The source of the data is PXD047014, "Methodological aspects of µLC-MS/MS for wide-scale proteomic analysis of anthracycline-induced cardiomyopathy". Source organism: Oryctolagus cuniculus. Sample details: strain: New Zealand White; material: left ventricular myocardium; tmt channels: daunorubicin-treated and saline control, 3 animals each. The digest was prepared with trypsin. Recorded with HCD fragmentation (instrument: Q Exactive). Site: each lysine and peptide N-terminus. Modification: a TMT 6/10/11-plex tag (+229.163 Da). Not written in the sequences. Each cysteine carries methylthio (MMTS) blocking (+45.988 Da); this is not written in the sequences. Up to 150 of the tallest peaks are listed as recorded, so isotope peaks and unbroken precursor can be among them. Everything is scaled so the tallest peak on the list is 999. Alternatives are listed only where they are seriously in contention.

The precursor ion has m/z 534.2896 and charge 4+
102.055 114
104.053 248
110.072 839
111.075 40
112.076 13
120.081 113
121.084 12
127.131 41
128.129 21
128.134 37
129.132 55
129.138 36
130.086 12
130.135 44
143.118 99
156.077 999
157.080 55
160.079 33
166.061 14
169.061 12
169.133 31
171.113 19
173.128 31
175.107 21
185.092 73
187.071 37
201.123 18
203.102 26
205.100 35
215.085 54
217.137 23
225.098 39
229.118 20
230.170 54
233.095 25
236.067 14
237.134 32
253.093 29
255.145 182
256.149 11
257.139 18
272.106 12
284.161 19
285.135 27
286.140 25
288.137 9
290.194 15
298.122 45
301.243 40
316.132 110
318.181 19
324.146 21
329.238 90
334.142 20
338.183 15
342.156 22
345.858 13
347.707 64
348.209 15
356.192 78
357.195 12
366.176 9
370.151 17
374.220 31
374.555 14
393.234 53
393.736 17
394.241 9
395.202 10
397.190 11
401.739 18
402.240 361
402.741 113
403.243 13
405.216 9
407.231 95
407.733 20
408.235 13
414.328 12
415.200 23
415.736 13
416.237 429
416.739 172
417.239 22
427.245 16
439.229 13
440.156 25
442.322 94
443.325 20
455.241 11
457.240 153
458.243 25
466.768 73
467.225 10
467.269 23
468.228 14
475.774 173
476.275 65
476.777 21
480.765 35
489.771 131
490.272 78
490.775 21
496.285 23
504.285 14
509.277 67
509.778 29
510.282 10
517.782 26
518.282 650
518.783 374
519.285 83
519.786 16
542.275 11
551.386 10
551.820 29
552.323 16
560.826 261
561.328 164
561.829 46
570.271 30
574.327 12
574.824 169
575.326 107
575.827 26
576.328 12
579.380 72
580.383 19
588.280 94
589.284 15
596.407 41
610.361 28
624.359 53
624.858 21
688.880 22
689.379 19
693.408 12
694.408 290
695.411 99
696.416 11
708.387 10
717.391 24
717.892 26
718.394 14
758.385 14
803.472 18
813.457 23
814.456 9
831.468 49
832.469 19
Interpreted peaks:
imm E 102.055
imm M 104.053
imm H 110.072
imm H iso1 111.075
imm F 120.081
imm F iso1 121.084
reporter 127.131
reporter 128.129
reporter 128.134
reporter 129.132
reporter 129.138
reporter 130.135
int GI-CO 143.118
y1 156.077
y1 iso1 157.080
int EG-H2O 169.061
int GI 171.113
int TV-CO 173.128
int TT-CO 175.107
int TT-H2O 185.092
int EG 187.071
int TV 201.123
int TT 203.102
int MT-CO 205.100
int MT-H2O 215.085
int HD-CO 225.098
int VE 229.118
tag ion 230.170
int MT 233.095
y2-H2O 237.134
int HD 253.093
y2 255.145
y2 iso1 256.149
int HF-CO 257.139
int HF 285.135
int VEG 286.140
b3++ 290.194
a1 301.243
int MTT-H2O 316.132
int FGI 318.181
b1 329.238
int MTT 334.142
y3-H2O 338.183
int HFG 342.156
b7+++ 345.858
b4++ 347.707
b4++ iso1 348.209
y3 356.192
y3 iso1 357.195
int IHD 366.176
b5-H2O++ 407.231
b5-H2O++ iso1 407.733
b5-H2O++ iso2 408.235
a2 414.328
b5++ 416.237
b5++ iso1 416.739
b5++ iso2 417.239
y4-H2O 439.229
b2 442.322
b2 iso1 443.325
int HFGI 455.241
y4 457.240
y4 iso1 458.243
b6-H2O++ 480.765
b6++ 489.771
b6++ iso1 490.272
b6++ iso2 490.775
b7-H2O++ 509.277
b7-H2O++ iso1 509.778
b7-H2O++ iso2 510.282
b7++ 518.282
b7++ iso1 518.783
b7++ iso2 519.285
b7++ iso3 519.786
a3 551.386
y5-H2O 570.271
b8++ 574.824
b8++ iso1 575.326
b8++ iso2 575.827
b8++ iso3 576.328
b3 579.380
b3 iso1 580.383
y5 588.280
y5 iso1 589.284
b9++ 624.359
b9++ iso1 624.858
b10++ 688.880
b10++ iso1 689.379
b4 694.408
b4 iso1 695.411
b4 iso2 696.416
b11-H2O++ 708.387
b11++ 717.391
b11++ iso1 717.892
b11++ iso2 718.394
y7 758.385
a5 803.472
b5-H2O 813.457
b5-H2O iso1 814.456
b5 831.468
b5 iso1 832.469
Sequence: VIHDHFGIVEGLMTTVH, very strong
Molecular formula: C94[13C]4H153N24[15N]O26S; Mass error: +2.3 ppm; Matched intensity: 79%; Termini: one end was not made by the enzyme; Residues whose order the peaks leave open: none